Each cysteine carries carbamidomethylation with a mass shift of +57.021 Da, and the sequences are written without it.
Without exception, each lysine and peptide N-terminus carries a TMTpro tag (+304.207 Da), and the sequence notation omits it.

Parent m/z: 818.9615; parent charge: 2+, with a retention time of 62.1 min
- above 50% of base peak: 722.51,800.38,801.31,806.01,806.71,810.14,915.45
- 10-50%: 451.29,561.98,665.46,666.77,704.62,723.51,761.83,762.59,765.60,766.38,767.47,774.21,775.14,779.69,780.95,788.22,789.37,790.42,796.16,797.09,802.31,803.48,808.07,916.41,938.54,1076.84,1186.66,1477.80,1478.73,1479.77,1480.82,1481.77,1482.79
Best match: EQHTDGTLK
Assignment confidence: 0.99
Modified residues: only the fixed ones | Monoisotopic mass: 1635.9077 Da | Precursor error: +0.4 ppm | Explained intensity: 32% | Bonds covered: 5 of 8 | Source protein: Rho guanine nucleotide exchange factor 12 (ARHGEF12, Q9NZN5) | Precursor neutral mass: 1635.908 Da
Peaks accounted for: 451.29 = y1, 665.46 = y3, 722.51 = y4, 938.54 = y6, 800.38 = b4, 915.45 = b5, 1186.66 = b8 or y8-NH3, 810.14 = parent-H2O^2, 723.51 = y4+i, 916.41 = b5+i

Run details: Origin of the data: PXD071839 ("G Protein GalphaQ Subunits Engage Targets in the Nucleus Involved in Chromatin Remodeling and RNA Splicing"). The sample was sourced from Homo sapiens. The proteins had been digested by trypsin. Fragmentation by CID; spectra measured on Orbitrap Fusion. Fragment masses are of low resolution, good to about 0.5 m/z.